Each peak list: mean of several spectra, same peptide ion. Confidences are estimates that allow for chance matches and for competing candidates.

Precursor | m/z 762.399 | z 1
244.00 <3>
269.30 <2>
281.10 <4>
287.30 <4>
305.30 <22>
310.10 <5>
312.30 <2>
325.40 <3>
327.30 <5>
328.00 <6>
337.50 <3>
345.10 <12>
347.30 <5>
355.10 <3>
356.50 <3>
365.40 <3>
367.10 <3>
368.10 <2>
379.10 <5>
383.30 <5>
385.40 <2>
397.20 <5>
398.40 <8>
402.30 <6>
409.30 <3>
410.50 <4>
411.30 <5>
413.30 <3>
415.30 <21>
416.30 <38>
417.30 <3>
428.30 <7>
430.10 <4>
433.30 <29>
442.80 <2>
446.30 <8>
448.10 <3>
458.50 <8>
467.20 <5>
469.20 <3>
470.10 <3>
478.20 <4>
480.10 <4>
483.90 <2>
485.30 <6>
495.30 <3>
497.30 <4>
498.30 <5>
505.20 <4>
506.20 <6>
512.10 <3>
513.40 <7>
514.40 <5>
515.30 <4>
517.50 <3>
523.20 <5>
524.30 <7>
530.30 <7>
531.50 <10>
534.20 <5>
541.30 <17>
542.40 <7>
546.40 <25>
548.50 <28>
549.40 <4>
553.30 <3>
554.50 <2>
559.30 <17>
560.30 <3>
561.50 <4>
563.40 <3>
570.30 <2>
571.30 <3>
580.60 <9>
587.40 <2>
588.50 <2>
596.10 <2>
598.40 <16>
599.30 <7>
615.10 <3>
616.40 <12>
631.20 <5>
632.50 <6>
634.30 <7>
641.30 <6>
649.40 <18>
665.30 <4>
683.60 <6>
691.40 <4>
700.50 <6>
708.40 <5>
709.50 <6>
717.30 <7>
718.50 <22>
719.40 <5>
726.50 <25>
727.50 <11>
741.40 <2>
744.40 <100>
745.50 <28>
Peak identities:
- 305.30: y3 +TGK
- 433.30: y4 +Q
- 548.50: y5 +D
- 649.40: y6 +T
- 559.30: b5
- 616.40: b6 +G
- 415.30: y4-H2O
- 416.30: y4-NH3
- 541.30: b5-H2O
- 598.40: b6-H2O
- 744.40: precursor-H2O
- 417.30: y4-NH3 M+1
- 542.40: b5-H2O M+1
- 549.40: y5 M+1
- 560.30: b5 M+1
- 599.30: b6-H2O M+1
Hits:
1) ITDQTGK [99%]
Modified residues: none | Molecular formula: C31H55N9O13 | Calculated monoisotopic mass: 761.3919 Da | Explained intensity: 42% | Backbone bonds with an ion: 6 of 6 | Source protein: PTS system mannose-specific EIID component (manZ, P69805) | Position in protein: 219-225 | Residues the ladder does not order: none

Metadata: Sample organism: Escherichia coli. Ion dissociation was performed by CID. Fragment m/z values are accurate only to about 0.5.